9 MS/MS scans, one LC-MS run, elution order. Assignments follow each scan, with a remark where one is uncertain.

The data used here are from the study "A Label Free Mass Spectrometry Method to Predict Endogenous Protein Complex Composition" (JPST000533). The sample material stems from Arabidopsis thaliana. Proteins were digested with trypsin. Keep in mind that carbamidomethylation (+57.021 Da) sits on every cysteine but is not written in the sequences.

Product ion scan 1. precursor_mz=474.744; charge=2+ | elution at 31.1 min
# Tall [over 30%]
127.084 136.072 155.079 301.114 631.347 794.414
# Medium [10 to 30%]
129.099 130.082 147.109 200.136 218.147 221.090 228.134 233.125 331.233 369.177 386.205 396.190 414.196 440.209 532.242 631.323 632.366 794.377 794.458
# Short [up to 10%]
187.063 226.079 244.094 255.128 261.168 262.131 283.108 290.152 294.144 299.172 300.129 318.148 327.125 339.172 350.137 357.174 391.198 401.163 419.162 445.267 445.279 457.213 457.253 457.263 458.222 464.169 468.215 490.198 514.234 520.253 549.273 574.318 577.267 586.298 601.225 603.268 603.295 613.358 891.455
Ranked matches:
  GPYGENLAK (secure)
PTMs: none; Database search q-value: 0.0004; Residues the ladder does not order: A8-K9
Marked peaks:
631.347  y6
794.414  y7
301.114  int(GEN)
155.079  b2
218.147  y2
414.196  int(GENL)
331.233  y3
891.455  y8
445.279  y4
601.225  b6-NH3
299.172  int(NLA)
318.148  b3
300.129  b3-H2O
357.174  int(ENL)
574.318  y5
290.152  a3
350.137  int(YGE)

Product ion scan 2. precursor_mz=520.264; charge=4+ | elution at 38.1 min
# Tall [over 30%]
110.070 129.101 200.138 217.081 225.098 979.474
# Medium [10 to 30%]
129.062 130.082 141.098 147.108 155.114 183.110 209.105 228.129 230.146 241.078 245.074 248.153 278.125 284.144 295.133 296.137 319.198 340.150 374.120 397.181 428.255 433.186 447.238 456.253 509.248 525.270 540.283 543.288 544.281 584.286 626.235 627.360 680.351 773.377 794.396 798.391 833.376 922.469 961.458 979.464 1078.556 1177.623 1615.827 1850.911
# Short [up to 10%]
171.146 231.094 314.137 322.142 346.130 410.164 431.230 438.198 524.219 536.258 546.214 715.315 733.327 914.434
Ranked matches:
  NLTDEEAKVVGGANHSHATK (probable)
PTMs: none; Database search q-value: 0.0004; Residues the ladder does not order: N1-L2, T3-K8, G12-A13, A18-K20
Marked peaks:
200.138  a2
979.474  y10
110.070  Imm-H
1850.911  y18
543.288  y5
1078.556  y11
374.120  int(DEE)
794.396  y7
296.137  int(SHA)
680.351  y6
961.458  y10-H2O
922.469  y9
525.270  y5-H2O
319.198  y3
278.125  int(SHA-H2O)
456.253  y4
1177.623  y12
428.255  int(EAKV)
230.146  y2-H2O

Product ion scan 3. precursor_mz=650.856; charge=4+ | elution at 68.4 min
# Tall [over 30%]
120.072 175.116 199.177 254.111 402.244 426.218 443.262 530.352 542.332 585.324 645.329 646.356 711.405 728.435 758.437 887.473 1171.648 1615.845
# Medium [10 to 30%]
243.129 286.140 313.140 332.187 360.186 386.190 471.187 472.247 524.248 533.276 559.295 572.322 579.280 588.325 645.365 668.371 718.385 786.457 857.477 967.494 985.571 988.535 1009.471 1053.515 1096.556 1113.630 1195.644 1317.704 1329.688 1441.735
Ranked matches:
  LLEATGISTVPGSGFGQKEGVFHLR (probable)
PTMs: none; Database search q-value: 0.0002; Residues the ladder does not order: L1-G6, I7-V10, P11-G14, F15-G16, G20-V21, F22-L24
Marked peaks:
1615.845  b17
728.435  y6
199.177  a2
711.405  y6-NH3
175.116  y1
646.356  parent-H2O++++
585.324  b6
286.140  int(EGV)
857.477  y7
572.322  y4
985.571  b10
1317.704  y11
1113.630  y9

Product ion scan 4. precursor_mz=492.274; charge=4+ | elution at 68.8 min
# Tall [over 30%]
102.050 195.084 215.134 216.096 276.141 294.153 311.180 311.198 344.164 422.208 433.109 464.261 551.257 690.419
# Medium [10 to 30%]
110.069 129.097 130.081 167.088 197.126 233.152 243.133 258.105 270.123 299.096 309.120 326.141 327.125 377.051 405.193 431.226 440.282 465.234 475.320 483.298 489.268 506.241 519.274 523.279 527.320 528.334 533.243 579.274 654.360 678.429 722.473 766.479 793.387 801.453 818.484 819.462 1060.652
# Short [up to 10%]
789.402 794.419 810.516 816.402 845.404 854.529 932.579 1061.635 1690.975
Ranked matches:
  HGVQELEIELQSQLSKK (secure)
PTMs: none; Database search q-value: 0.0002; From protein: Keratin, type I cytoskeletal 9 (KRT9, P35527); Residues the ladder does not order: H1-G2, L6-E7, I8-L10, S12-Q13, L14-K17
Marked peaks:
551.257  b5
294.153  b3
195.084  b2
690.419  y6
422.208  b4
276.141  b3-H2O
818.484  y7
475.320  y4
110.069  Imm-H
801.453  y7-NH3
533.243  b5-H2O
405.193  b4-NH3
793.387  b7
794.419  b14-NH3++

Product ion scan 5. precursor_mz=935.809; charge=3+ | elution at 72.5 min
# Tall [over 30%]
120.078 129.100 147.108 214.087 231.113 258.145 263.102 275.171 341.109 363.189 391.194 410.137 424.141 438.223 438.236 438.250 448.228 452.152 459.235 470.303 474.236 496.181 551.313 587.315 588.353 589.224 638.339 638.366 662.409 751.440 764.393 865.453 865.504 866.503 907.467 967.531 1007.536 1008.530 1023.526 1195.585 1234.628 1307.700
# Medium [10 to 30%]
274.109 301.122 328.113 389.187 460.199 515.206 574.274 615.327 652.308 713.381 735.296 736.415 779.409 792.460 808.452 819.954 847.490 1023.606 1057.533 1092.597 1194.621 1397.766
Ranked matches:
  IIKDFM[Oxidation]IQGGDFTEGNGTGGISIYGAK (probable)
PTMs: oxidation on M6; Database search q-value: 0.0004; Residues the ladder does not order: I1-D4, F5-M6, I7-D11, F12-E14, G15-G19, G25-K27
Marked peaks:
438.236  y4
120.078  Imm-F
638.339  y6
410.137  int(DFM[Oxidation])
275.171  y3
751.440  y7
551.313  y5
258.145  y3-NH3
1234.628  b11
470.303  b4
764.393  b6
389.187  int(M[Oxidation]IQ)
808.452  y8
1194.621  y13

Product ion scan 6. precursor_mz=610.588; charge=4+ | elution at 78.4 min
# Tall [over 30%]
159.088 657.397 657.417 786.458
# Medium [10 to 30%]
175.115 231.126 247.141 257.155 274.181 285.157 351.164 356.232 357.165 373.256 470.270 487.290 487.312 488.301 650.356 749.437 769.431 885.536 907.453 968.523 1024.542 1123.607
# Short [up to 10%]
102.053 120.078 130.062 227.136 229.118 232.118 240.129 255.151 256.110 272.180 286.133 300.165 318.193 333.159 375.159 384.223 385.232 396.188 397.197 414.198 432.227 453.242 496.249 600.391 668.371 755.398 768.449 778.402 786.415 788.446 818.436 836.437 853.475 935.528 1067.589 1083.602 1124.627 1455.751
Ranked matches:
  TSWLDGKHVVFGQVVEGLNVVR (probable)
PTMs: none; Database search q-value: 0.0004; From protein: Peptidyl-prolyl cis-trans isomerase CYP19-1 (CYP19-1, Q38900); Residues the ladder does not order: T1-V9, F11-Q13, V21-R22
Marked peaks:
786.458  y7
657.397  y6
907.453  b8-H2O
885.536  y8
357.165  b3-H2O
1123.607  b10
968.523  b18-NH3++
373.256  y3
285.157  int(GQV)
769.431  y7-NH3
356.232  y3-NH3
749.437  y14-NH3++
1024.542  b9
487.290  y4
650.356  y12-NH3++
470.270  y4-NH3
120.078  Imm-F
600.391  y5
1083.602  b20++
1455.751  b13
333.159  int(FGQ)
818.436  b15-H2O++
768.449  y7-H2O
432.227  int(VFGQ)

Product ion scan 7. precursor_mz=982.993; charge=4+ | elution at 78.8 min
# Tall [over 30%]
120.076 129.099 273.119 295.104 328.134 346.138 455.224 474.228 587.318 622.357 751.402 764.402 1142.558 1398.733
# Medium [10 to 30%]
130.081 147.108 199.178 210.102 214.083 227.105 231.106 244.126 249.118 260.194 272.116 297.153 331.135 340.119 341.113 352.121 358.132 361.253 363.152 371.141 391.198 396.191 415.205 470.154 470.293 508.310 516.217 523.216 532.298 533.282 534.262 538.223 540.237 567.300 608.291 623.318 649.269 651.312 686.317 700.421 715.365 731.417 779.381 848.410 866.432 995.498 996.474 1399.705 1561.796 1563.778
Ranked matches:
  IIKDFM[Oxidation]IQGGDFTEGNGTGGISIYGAKFEDENFTLK (uncertain)
Marked peaks:
764.402  b6
1142.558  y9
751.402  y6
622.357  y5
260.194  y2
866.432  y7
508.310  y4
848.410  y7-H2O
199.178  a2
470.293  b4

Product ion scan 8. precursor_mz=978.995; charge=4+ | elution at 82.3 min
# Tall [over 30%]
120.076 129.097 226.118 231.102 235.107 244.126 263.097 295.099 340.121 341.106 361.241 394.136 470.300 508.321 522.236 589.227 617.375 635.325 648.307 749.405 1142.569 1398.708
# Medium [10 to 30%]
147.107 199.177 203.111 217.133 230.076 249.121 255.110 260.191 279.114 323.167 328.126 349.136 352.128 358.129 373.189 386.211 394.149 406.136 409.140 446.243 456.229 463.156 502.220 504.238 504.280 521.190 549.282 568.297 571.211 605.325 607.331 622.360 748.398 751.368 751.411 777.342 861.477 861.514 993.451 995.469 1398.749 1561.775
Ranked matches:
  IIKDFMIQGGDFTEGNGTGGISIYGAKFEDENFTLK (probable)
PTMs: none; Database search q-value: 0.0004; Residues the ladder does not order: I1-D4, Q8-I23, G25-F28, E29-D30, T34-K36
Marked peaks:
361.241  y3
470.300  b4
1398.708  y12
617.375  b5
508.321  y4
1561.775  y13
622.360  y5
199.177  a2
995.469  y8
748.398  b6
861.477  b7
605.325  y5-NH3
751.411  y6

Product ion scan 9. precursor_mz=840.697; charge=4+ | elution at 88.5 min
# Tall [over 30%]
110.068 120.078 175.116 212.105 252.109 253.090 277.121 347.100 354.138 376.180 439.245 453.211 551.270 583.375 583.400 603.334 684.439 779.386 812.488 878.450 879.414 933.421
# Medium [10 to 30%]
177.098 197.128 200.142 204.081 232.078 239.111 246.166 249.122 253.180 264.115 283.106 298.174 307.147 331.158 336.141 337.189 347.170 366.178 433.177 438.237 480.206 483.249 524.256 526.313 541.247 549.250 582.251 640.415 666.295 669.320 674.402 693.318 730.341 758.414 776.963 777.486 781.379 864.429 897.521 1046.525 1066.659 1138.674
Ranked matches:
  GFFEVTHDISNLTCADFLRAPGVQTPVIVR (uncertain)
Marked peaks:
120.078  Imm-F
110.068  Imm-H
583.400  y5
684.439  y6
175.116  y1
933.421  b8
812.488  y7
776.963  y14++